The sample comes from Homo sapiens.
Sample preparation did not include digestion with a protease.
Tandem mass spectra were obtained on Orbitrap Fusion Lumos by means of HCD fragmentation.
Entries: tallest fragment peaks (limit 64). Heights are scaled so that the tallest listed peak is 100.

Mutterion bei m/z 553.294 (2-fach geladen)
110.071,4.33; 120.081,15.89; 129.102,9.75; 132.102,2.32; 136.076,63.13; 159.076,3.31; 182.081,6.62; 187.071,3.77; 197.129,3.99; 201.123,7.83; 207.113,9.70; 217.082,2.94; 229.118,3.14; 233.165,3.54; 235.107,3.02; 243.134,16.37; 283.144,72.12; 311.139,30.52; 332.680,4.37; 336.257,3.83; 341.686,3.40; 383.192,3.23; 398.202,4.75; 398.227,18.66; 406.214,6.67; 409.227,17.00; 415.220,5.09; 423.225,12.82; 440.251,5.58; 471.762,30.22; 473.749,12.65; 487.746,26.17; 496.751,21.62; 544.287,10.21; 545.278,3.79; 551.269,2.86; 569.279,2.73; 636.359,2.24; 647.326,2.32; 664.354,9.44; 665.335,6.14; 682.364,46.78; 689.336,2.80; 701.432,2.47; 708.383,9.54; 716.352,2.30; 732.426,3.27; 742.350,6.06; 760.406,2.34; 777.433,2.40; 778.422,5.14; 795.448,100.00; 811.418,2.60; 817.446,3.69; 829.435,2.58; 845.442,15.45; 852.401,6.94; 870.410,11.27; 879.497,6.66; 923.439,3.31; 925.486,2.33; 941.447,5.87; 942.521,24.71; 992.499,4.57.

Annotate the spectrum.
{"132.102": "y(1) +L", "398.202": "y(3) +HE", "682.364": "y(5) +QR", "341.686": "y(5) 2+", "795.448": "y(6) +L", "398.227": "y(6) 2+", "942.521": "y(7) +F", "471.762": "y(7) 2+", "311.139": "b(2) +YF", "708.383": "b(5) +LQR", "845.442": "b(6) +H", "423.225": "b(6) 2+", "487.746": "b(7) 2+ +E", "243.134": "y(2)-H2O", "664.354": "y(5)-H2O", "665.335": "y(5)-NH3", "332.680": "y(5)-H2O 2+", "777.433": "y(6)-H2O", "778.422": "y(6)-NH3", "925.486": "y(7)-NH3", "406.214": "b(3)-H2O", "283.144": "a(2)", "817.446": "a(6)", "544.287": "parent-H2O 2+", "551.269": "QRHE internal", "110.071": "imm H", "120.081": "imm F", "136.076": "imm Y"}

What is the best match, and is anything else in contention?
1. YFLQRHEL, secure

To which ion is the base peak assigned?
Peak at m/z 795.448, assigned y(6): the last 6 residues (LQRHEL), charge 1+.

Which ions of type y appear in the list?
y1, y3, y5, y6 and y7.

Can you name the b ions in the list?
b2, b5, b6 and b7.

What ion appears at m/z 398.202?
The signal at m/z 398.202 corresponds to y(3), namely the last 3 residues (HEL), charge 1+.